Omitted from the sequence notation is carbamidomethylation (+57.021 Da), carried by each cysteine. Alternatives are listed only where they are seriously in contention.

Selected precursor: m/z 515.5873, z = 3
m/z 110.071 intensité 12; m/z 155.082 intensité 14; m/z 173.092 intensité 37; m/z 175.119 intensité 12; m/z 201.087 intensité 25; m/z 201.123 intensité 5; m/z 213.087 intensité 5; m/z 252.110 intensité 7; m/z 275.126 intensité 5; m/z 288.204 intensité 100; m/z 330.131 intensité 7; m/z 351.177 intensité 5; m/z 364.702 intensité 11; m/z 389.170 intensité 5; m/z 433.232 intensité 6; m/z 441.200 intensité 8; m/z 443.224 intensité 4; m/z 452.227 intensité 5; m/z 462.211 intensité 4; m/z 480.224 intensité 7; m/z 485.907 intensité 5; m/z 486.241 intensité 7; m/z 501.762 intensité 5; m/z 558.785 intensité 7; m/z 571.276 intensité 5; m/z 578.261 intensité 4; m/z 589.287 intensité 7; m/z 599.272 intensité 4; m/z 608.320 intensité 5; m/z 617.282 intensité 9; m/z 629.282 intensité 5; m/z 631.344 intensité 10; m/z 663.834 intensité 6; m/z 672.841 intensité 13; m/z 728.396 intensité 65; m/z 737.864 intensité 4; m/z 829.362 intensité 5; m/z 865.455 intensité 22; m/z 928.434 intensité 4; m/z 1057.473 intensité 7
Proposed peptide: AEEVNHHPDIDIR
Estimated probability: 99%
Competing matches: none close
Formula: C65H101N21O23 | Calculated mass: 1543.7379 Da | Error: +1.4 ppm | Matched intensity: 81% | Bonds covered: 9 of 12 | Protein: Putative pterin-4-alpha-carbinolamine dehydratase (Rv1159A, P9WI93) | Species: Mycobacterium tuberculosis | Measured neutral mass: 1543.740 Da
Peak assignments: 288.204 (y2); 728.396 (y6); 173.092 (a2); 201.087 (b2); 865.455 (y7); 672.841 (y11++); 110.071 (immonium H); 175.119 (y1); 364.702 (y6++); 631.344 (y5); 441.200 (int(PDID)); 252.110 (int(NH)); 330.131 (b3); 558.785 (y9++); 480.224 (int(EVNH)); 433.232 (y7++); 663.834 (y11-H2O++); 501.762 (y8++); 608.320 (y10++); 389.170 (int(NHH)); 351.177 (int(VNH)); 275.126 (int(HH)); 213.087 (int(PD)); 629.282 (b11++)

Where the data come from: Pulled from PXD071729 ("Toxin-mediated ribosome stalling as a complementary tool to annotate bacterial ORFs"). The sample analysed here came from Mycobacterium tuberculosis H37Rv. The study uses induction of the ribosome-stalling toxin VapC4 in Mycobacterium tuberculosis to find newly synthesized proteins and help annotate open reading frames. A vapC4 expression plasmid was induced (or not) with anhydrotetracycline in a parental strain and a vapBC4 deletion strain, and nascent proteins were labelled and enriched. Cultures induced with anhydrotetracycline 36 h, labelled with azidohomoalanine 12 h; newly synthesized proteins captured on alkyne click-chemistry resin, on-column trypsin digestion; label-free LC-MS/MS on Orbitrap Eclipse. The protease used was trypsin. Analysis was carried out on Orbitrap Eclipse.